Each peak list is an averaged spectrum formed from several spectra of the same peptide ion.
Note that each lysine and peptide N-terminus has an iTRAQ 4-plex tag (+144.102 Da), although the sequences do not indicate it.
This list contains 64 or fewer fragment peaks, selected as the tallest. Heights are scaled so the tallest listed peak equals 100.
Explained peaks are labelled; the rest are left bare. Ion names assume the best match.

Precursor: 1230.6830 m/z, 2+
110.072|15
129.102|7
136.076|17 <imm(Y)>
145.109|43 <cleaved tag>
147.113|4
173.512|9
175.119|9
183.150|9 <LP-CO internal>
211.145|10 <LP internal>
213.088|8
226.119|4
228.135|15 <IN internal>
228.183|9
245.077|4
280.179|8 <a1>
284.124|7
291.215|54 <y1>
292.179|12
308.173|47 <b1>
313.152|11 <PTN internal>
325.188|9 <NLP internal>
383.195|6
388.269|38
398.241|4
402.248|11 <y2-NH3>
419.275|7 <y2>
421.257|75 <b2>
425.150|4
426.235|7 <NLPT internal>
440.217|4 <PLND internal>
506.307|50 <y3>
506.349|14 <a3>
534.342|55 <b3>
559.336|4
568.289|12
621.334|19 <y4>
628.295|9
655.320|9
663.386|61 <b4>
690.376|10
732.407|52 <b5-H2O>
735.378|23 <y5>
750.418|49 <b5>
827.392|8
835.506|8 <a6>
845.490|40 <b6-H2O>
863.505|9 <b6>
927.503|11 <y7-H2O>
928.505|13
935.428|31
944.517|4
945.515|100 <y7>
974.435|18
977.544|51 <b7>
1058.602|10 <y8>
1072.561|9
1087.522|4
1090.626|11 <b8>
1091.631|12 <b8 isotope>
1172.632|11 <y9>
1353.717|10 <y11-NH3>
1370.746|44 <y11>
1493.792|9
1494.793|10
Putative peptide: YLIESINLPTNLPLNDSQK (99%)
PTMs: only the fixed ones
Chemical formula: C105[13C]6H182N26[15N]2O34
Theoretical neutral mass: 2459.3515 Da
Share of listed intensity explained: 77%
Cleavages seen: 16 of 18
Order taken from the database: P9-T10, P13-L14

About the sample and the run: The analysed material came from Plasmodium falciparum. Fragmentation technique: HCD.